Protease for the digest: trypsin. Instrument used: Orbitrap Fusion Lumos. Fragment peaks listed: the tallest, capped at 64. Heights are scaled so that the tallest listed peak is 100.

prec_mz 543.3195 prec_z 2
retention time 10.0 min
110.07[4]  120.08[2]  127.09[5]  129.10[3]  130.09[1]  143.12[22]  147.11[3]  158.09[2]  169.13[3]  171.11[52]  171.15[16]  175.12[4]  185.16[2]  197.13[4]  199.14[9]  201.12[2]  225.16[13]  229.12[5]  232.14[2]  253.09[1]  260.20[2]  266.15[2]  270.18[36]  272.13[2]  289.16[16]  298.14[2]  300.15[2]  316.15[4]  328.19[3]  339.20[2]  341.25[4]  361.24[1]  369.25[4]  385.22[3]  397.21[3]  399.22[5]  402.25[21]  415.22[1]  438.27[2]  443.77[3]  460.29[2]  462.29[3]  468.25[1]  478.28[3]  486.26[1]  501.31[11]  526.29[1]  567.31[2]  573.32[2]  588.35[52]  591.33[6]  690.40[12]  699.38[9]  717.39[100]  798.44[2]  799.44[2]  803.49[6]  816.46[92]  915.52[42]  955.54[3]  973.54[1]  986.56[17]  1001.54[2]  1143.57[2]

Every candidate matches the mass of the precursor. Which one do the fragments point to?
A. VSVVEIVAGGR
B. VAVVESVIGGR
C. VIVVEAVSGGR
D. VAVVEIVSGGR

(B)
How many b and y ions match? 4 for A, 13 for B, 4 for C and 11 for D.

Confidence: 99%
What each peak is: {"717.39": "y7", "816.46": "y8", "588.35": "y6", "171.11": "b2", "915.52": "y9", "270.18": "b3", "143.12": "a2", "402.25": "y4", "986.56": "y10", "171.15": "VV-CO internal", "289.16": "y3", "501.31": "y5", "699.38": "y7-H2O", "199.14": "VV internal", "399.22": "AVVE internal", "229.12": "VE internal", "341.25": "a4", "316.15": "VES internal", "175.12": "y1", "369.25": "b4", "328.19": "VVE internal", "385.22": "y4-NH3", "201.12": "VE-CO internal", "272.13": "y3-NH3", "567.31": "b6-H2O", "158.09": "y1-NH3", "799.44": "y8-H2O isotope", "798.44": "y8-H2O", "298.14": "VES-H2O internal", "232.14": "y2", "415.22": "VVES internal"}